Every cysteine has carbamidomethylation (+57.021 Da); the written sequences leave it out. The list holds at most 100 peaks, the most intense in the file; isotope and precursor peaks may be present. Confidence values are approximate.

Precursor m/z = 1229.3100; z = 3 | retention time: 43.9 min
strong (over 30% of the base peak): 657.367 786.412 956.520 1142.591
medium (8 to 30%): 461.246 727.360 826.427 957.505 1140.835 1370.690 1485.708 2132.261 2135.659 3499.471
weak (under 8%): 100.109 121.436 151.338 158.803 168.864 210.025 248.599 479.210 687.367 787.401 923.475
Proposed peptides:
* IVSSGSETVTALQVAFGAPTTAIDQVWGLEPVAGASR [about even]
Fragment ions: 461.246 -> y5, 657.367 -> y7, 786.412 -> y8, 956.520 -> y10, 1142.591 -> y11, 826.427 -> y16-NH3²⁺

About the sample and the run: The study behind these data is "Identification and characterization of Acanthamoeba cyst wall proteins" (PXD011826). Sample organism: Acanthamoeba castellanii str. Neff. Experimental condition: strain: Neff; material: purified mature cyst walls. For digestion, trypsin was used.